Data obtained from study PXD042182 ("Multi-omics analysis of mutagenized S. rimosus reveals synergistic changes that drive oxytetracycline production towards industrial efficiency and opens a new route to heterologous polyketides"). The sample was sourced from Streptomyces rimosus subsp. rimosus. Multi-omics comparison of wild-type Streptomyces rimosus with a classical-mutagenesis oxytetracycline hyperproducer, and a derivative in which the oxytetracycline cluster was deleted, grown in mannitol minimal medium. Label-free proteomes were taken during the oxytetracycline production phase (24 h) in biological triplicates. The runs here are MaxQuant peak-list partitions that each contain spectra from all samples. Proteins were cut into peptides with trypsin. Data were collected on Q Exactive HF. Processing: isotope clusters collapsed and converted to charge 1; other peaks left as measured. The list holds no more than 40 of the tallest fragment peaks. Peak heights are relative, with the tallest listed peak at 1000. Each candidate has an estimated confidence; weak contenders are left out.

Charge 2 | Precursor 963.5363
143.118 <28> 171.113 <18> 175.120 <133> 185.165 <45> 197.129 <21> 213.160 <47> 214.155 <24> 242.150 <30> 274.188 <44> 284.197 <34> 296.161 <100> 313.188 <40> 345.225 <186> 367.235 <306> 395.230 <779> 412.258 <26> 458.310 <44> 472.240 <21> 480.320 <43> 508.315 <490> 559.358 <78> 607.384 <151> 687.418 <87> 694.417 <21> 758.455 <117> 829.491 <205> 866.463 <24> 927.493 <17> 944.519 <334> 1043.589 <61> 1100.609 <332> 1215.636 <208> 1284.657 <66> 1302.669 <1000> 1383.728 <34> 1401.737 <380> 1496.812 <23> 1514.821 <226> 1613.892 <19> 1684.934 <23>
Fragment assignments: y1 = 175.120, y2 = 274.188, y3 = 345.225, y4 = 458.310, y5 = 559.358, y6 = 687.418, y7 = 758.455, y8 = 829.491, y9 = 944.519, y10 = 1043.589, y11 = 1100.609, y12 = 1215.636, y13 = 1302.669, y14 = 1401.737, y15 = 1514.821, y16 = 1613.892, y17 = 1684.934, b2 = 242.150, b3 = 313.188, b4 = 412.258, y9-NH3 = 927.493, y13-H2O = 1284.657, y14-H2O = 1383.728, y15-H2O = 1496.812, b3-NH3 = 296.161, b4-NH3 = 395.230, b5-NH3 = 508.315, b6-NH3 = 607.384, b7-NH3 = 694.417, b9-NH3 = 866.463, a2 = 214.155, internal AV-CO = 143.118, internal AV = 171.113, internal VL-CO = 185.165, internal VL = 213.160, internal IAV = 284.197
Top hit: QIAVLVSDGVDAAQTIAVR
Confidence: 0.99
PTMs: none; Formula: C83H144N24O28; Calculated mass: 1925.0582 Da; Precursor mass error: -0.1 ppm; Bond coverage: 17 of 18; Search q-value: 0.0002; From protein: Catalase (katE, A0ABY3ZCM1); Location: 536-554; Organism: Streptomyces rimosus; Observed mass: 1925.058 Da; Order taken from the database: Q1-I2